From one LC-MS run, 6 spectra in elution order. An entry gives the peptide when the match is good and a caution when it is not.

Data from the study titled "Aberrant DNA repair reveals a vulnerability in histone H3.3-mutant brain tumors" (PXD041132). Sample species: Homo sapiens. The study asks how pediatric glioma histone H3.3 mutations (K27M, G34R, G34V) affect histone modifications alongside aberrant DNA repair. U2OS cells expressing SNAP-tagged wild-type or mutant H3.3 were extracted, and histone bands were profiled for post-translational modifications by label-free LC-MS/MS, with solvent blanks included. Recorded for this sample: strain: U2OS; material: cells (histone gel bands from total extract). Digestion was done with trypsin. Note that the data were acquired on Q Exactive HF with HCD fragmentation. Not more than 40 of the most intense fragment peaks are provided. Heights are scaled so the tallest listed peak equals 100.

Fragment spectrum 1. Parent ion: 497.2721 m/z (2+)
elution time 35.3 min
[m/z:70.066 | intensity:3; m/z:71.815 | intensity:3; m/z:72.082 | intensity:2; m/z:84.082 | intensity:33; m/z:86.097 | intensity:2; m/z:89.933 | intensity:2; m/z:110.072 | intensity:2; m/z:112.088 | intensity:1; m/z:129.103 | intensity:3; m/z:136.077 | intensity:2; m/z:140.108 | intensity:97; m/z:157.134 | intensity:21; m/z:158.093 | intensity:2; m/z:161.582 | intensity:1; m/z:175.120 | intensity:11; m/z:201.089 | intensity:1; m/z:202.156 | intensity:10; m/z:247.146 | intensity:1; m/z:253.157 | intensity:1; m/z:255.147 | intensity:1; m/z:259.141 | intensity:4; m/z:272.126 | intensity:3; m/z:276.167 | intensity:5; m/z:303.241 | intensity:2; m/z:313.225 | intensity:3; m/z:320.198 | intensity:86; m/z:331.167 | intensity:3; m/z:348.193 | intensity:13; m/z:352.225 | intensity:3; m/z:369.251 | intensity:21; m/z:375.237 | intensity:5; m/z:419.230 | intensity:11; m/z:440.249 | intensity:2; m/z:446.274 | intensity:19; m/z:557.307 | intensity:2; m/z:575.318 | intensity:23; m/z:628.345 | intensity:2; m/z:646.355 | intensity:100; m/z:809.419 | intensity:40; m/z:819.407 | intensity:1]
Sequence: K(prop)YAEAVTR (85%)
Chemical formula: C44H72N12O14; Source protein: Phosphoglycerate kinase 1 (PGK1, P00558); Protein positions: 323-330
Fragment assignments:
* 72.082 = immonium V
* 112.088 = immonium R-NH3
* 136.077 = immonium Y
* 157.134 = a1
* 158.093 = y1-NH3
* 175.120 = y1
* 201.089 = internal AE
* 259.141 = y2-NH3
* 272.126 = internal AEA
* 276.167 = y2
* 320.198 = a2
* 331.167 = b2-NH3
* 348.193 = b2
* 375.237 = y3
* 419.230 = b3
* 446.274 = y4
* 557.307 = y5-H2O
* 575.318 = y5
* 628.345 = y6-H2O
* 646.355 = y6
* 809.419 = y7

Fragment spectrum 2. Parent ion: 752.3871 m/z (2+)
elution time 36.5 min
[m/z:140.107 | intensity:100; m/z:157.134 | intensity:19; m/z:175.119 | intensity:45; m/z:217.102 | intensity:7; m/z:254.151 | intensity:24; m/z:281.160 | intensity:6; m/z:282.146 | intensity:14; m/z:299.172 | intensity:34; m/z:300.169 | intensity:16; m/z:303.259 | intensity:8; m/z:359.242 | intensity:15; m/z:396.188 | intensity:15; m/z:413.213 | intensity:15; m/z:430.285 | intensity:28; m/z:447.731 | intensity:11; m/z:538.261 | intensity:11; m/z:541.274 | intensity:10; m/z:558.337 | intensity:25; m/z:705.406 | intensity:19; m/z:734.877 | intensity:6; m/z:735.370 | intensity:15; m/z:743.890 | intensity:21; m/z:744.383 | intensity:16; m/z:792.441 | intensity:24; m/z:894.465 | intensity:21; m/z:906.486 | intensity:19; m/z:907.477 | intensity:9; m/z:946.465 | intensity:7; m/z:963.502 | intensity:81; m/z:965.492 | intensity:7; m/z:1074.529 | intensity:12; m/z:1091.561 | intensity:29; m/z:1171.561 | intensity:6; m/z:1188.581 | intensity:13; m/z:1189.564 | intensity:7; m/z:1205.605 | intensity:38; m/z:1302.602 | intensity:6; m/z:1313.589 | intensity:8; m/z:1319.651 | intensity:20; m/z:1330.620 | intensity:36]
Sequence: K(prop)NNQGNSFQAK(prop)R (50%); or (prop)-KNNQGNSFQAK(prop)R (40%)
Source protein: PHD finger protein 20-like protein 1 (PHF20L1, A8MW92); Protein positions: 264-275
Fragment assignments for the leading candidate:
* 157.134 = a1
* 175.119 = y1
* 281.160 = b2-H2O
* 282.146 = b2-NH3
* 299.172 = b2
* 359.242 = y2
* 396.188 = b3-NH3
* 413.213 = b3
* 541.274 = b4
* 558.337 = y4
* 705.406 = y5
* 792.441 = y6
* 906.486 = y7
* 963.502 = y8
* 1074.529 = y9-NH3
* 1091.561 = y9
* 1188.581 = y10-NH3
* 1205.605 = y10
* 1319.651 = y11

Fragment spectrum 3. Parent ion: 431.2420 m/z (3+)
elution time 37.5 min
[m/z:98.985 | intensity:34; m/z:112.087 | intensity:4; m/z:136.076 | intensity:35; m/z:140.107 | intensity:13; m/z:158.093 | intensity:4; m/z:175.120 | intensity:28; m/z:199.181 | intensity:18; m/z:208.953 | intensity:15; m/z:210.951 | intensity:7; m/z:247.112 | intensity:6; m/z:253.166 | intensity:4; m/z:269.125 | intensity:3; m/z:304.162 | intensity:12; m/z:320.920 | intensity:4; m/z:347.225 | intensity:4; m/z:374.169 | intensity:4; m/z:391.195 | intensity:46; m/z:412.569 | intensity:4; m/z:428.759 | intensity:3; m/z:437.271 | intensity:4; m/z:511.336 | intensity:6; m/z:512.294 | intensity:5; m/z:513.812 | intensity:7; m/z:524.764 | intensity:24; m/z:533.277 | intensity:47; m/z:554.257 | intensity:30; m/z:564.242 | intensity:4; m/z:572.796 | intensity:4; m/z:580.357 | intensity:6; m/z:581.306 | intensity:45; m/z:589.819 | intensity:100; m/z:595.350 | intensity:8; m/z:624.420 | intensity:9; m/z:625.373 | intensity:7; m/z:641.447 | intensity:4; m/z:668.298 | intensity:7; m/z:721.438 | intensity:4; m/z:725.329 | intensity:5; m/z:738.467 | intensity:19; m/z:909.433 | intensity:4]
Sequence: LLRK(prop)GNYSER (90%)
Chemical formula: C56H94N18O17
Fragment assignments:
* 112.087 = immonium R-NH3
* 136.076 = immonium Y
* 158.093 = y1-NH3
* 175.120 = y1
* 199.181 = a2
* 304.162 = y2
* 374.169 = y3-NH3
* 391.195 = y3
* 511.336 = internal LRK(prop)G
* 512.294 = internal RK(prop)GN
* 524.764 = y8-NH3 2+
* 533.277 = y8 2+
* 554.257 = y4
* 581.306 = y9-NH3 2+
* 589.819 = y9 2+
* 624.420 = b5
* 668.298 = y5
* 721.438 = b6-NH3
* 725.329 = y6
* 738.467 = b6

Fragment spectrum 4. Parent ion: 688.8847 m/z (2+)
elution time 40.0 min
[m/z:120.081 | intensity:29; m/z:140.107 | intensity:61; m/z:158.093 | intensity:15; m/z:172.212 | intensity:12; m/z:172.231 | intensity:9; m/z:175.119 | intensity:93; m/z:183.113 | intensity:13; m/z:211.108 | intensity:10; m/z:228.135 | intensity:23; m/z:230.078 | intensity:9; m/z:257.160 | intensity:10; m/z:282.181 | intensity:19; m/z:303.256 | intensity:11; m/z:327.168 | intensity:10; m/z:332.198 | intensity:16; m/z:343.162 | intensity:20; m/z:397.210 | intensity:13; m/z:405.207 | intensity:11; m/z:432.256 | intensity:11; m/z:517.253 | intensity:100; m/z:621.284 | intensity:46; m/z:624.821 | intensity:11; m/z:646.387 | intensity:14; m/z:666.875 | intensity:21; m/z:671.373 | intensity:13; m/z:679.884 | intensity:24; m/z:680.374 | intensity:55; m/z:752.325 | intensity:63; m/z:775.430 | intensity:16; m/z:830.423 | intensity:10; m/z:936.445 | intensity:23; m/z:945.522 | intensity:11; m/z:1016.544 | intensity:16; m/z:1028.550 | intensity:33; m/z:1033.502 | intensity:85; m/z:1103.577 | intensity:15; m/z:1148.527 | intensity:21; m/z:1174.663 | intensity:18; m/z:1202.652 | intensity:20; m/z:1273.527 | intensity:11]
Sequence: FK(prop)NRETIASVR (90%)
Chemical formula: C60H101N19O18; Source protein: DNA-directed RNA polymerase II subunit RPB4 (POLR2D, O15514); Protein positions: 74-84
Fragment assignments:
* 120.081 = immonium F
* 158.093 = y1-NH3
* 175.119 = y1
* 257.160 = y2-NH3
* 332.198 = b2
* 432.256 = y4
* 646.387 = y6
* 679.884 = precursor-H2O 2+
* 680.374 = precursor-NH3 2+
* 775.430 = y7
* 945.522 = b7
* 1016.544 = b8
* 1028.550 = y9-NH3
* 1103.577 = b9
* 1174.663 = a10
* 1202.652 = b10

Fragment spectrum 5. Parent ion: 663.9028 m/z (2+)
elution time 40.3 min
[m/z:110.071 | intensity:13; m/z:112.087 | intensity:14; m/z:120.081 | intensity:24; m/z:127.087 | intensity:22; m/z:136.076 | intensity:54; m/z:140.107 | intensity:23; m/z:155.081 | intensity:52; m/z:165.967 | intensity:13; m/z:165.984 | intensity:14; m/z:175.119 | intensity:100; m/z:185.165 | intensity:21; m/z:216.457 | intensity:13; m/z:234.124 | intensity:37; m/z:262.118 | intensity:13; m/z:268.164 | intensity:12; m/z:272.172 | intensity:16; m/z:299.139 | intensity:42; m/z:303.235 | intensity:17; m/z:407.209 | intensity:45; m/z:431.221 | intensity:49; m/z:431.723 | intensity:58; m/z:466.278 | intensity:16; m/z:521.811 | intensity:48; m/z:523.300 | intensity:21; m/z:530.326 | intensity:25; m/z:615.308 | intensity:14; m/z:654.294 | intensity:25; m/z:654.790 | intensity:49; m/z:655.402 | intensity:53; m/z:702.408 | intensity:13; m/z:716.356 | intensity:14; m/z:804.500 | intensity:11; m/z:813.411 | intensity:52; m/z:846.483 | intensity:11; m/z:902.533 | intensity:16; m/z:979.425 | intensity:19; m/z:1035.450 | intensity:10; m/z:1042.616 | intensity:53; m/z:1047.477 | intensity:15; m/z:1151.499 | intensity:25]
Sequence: GPLPVK(prop)RGPPPR (85%)
Chemical formula: C61H103N19O14
Fragment assignments:
* 112.087 = immonium R-NH3
* 127.087 = a2
* 155.081 = b2
* 175.119 = y1
* 268.164 = b3
* 272.172 = y2
* 466.278 = y4
* 521.811 = y9-NH3 2+
* 523.300 = y5
* 530.326 = y9 2+
* 1042.616 = y9-NH3

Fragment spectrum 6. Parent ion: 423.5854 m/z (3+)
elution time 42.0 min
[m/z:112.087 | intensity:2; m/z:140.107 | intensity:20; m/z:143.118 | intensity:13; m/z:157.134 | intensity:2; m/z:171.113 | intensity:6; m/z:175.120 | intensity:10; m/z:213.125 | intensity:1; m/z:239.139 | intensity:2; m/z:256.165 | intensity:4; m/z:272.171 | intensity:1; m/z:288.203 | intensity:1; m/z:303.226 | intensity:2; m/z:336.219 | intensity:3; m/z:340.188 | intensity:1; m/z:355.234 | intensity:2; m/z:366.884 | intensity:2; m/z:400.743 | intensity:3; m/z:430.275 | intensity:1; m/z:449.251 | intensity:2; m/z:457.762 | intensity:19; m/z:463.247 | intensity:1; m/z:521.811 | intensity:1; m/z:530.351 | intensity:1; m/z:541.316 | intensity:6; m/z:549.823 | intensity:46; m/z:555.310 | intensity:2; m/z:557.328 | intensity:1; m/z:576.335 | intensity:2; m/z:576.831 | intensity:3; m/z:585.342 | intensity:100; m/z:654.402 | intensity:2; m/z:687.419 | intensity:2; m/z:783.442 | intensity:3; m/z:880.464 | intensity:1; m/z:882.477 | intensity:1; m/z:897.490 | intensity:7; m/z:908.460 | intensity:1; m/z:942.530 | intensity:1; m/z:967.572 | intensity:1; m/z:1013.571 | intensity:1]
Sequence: VAK(prop)NELNRLR (90%)
Chemical formula: C54H97N19O16; Source protein: Ribosome biogenesis regulatory protein homolog (RRS1, Q15050); Protein positions: 182-191
Fragment assignments:
* 112.087 = immonium R-NH3
* 143.118 = a2
* 171.113 = b2
* 175.120 = y1
* 256.165 = internal AK(prop)
* 288.203 = y2
* 336.219 = y5 2+
* 355.234 = b3
* 366.884 = y8 3+
* 400.743 = y6 2+
* 449.251 = y7-NH3 2+
* 457.762 = y7 2+
* 541.316 = y4-NH3
* 549.823 = y8 2+
* 576.335 = y9-H2O 2+
* 576.831 = y9-NH3 2+
* 585.342 = y9 2+
* 654.402 = y5-NH3
* 783.442 = y6-NH3
* 897.490 = y7-NH3